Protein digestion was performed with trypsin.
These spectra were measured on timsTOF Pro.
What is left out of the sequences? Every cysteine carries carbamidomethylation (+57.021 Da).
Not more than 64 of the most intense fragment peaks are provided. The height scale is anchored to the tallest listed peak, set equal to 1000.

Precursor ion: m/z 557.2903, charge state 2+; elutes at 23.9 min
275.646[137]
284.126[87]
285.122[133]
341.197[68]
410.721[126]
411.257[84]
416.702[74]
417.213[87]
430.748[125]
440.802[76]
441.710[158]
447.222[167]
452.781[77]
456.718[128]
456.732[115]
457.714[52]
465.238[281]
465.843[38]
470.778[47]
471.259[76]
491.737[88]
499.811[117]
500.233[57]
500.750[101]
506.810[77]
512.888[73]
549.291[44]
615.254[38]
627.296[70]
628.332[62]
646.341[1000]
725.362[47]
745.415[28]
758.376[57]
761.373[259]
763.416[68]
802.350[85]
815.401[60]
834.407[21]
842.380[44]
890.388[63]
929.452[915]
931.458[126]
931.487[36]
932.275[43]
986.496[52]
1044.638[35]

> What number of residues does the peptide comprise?
Residue count: 11.

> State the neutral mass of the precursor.
Multiplying (m/z − 1.00728) by 2 gives a neutral mass of 1112.566 Da.

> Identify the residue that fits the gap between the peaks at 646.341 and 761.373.
The spacing of 115.032 matches aspartate (D), whose residue mass is 115.027.

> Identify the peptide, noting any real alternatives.
LAPADPHAGHK
Assignment confidence: 0.99
Competing matches: n/a

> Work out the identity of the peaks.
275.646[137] unknown
284.126[87] internal-PAD
285.122[133] unknown
341.197[68] y3
410.721[126] unknown
411.257[84] unknown
416.702[74] y8^2
417.213[87] unknown
430.748[125] unknown
440.802[76] unknown
441.710[158] unknown
447.222[167] unknown
452.781[77] unknown
456.718[128] y9-17^2
456.732[115] unknown
457.714[52] unknown
465.238[281] y9^2
465.843[38] unknown
470.778[47] unknown
471.259[76] unknown
491.737[88] y10-18^2
499.811[117] unknown
500.233[57] unknown
500.750[101] y10^2
506.810[77] unknown
512.888[73] unknown
549.291[44] y5
615.254[38] unknown
627.296[70] unknown
628.332[62] unknown
646.341[1000] y6
725.362[47] unknown
745.415[28] unknown
758.376[57] unknown
761.373[259] y7
763.416[68] unknown
802.350[85] unknown
815.401[60] unknown
834.407[21] unknown
842.380[44] unknown
890.388[63] unknown
929.452[915] y9
931.458[126] unknown
931.487[36] unknown
932.275[43] unknown
986.496[52] unknown
1044.638[35] unknown

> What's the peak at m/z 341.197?
m/z 341.197 represents y3, namely the last 3 residues (GHK), charge 1+.